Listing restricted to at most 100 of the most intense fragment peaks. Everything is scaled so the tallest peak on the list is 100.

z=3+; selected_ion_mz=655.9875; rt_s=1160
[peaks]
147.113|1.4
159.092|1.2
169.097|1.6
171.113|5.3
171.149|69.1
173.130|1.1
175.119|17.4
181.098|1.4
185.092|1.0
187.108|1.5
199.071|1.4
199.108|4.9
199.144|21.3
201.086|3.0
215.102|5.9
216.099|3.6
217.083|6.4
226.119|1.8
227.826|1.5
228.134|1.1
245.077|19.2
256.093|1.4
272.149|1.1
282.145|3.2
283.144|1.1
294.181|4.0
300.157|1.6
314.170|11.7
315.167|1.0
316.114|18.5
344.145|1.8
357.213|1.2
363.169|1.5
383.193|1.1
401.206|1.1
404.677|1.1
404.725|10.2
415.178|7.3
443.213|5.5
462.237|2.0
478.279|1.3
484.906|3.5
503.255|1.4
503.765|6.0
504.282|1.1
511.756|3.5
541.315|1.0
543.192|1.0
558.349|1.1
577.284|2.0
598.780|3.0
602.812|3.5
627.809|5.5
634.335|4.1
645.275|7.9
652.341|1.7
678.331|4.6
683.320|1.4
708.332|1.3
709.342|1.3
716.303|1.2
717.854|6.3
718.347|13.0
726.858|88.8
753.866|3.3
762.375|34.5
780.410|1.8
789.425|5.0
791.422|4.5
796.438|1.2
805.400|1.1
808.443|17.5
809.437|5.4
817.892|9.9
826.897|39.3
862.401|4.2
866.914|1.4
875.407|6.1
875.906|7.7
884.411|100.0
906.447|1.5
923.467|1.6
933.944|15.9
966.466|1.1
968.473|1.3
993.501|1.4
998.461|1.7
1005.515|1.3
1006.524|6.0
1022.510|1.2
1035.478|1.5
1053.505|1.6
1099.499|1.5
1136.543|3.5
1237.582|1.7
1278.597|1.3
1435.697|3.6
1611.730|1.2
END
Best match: VVDEAPTTTEDYSGGLRR
Certainty: tentative, 50%
Alternative assignments: VVDEAPTTTEDYSGGIRR, tentative, 50%
Measured neutral mass: 1964.941 Da
Ions assigned, assuming the first: y1 (175.119), y5 (558.349), y7 (808.443), y7²⁺ (404.725), y8 (923.467), y8²⁺ (462.237), y10²⁺ (577.284), y11²⁺ (627.809), y12²⁺ (678.331), y13²⁺ (726.858), y14²⁺ (762.375), y15²⁺ (826.897), y16²⁺ (884.411), y17²⁺ (933.944), b2 (199.144), b3 (314.170), b4 (443.213), y5-NH3 (541.315), y7-NH3 (791.422), y8-NH3 (906.447), y9-NH3 (1035.478), y10-NH3 (1136.543), y11-NH3 (1237.582), y13-H2O²⁺ (717.854), y13-NH3²⁺ (718.347), y14-NH3²⁺ (753.866), y15-H2O²⁺ (817.892), y16-H2O²⁺ (875.407), y16-NH3²⁺ (875.906), a2 (171.149), internal-AP (169.097), internal-GL (171.113), internal-PT-H2O (181.098), internal-VD-CO (187.108), internal-PT (199.108), internal-EA (201.086), internal-VD (215.102), internal-DE-CO (217.083), internal-GGL (228.134), internal-DE (245.077), internal-PTT-H2O (282.145), internal-PTT (300.157), internal-SGGL (315.167), internal-DEA (316.114), internal-VDE (344.145), internal-PTTT (401.206), internal-PTTTED (645.275)

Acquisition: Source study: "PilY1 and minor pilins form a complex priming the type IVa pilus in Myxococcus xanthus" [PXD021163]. Origin (species): Myxococcus xanthus DK 1622. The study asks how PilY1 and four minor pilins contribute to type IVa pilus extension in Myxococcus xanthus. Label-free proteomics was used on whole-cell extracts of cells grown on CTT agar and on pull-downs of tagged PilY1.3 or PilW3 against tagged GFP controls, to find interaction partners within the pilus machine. The digest was prepared with trypsin. Instrument used: Q Exactive.